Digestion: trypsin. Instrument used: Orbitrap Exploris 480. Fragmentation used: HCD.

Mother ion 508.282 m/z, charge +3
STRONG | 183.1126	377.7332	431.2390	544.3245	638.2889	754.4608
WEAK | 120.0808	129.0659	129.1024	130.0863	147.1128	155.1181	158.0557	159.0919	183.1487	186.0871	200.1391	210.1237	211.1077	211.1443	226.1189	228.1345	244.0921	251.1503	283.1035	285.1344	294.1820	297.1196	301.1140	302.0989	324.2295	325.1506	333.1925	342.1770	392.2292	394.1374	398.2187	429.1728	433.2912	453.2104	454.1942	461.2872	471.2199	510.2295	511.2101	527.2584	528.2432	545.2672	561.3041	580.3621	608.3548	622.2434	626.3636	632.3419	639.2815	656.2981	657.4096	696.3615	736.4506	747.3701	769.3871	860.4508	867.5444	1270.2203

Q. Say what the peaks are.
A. 120.0808 is imm F; 129.1024 is y1-H2O; 130.0863 is y1-NH3; 147.1128 is y1; 183.1487 is int IP-CO; 186.0871 is int GQ; 200.1391 is a2; 210.1237 is b2-H2O; 211.1077 is b2-NH3; 211.1443 is int IP; 228.1345 is b2; 244.0921 is int NE; 251.1503 is int LH; 283.1035 is int NEG-H2O; 285.1344 is int HF; 294.1820 is y2; 301.1140 is int NEG; 324.2295 is int IPL; 325.1506 is b3-NH3; 342.1770 is b3; 377.7332 is y6^2; 398.2187 is int LHF; 429.1728 is int NEGQ; 431.2390 is y3; 453.2104 is b4-H2O; 454.1942 is b4-NH3; 461.2872 is int PLLH; 471.2199 is b4; 510.2295 is b5-H2O; 511.2101 is b5-NH3; 528.2432 is b5; 544.3245 is y4; 608.3548 is int PLLHF; 638.2889 is b6-H2O; 656.2981 is b6; 657.4096 is y5; 754.4608 is y6; 769.3871 is b7; 867.5444 is y7

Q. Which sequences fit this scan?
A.
#1 QVNEGQIPLLHFK [0.99]

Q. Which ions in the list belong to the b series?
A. b2, b3, b4, b5, b6 and b7.

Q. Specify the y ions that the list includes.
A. y1, y2, y3, y4, y5, y6 and y7.

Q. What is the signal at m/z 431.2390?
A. The peak at m/z 431.2390 is the ion y3, which here means the last 3 residues (HFK), charge 1+.

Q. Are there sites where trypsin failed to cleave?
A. Zero.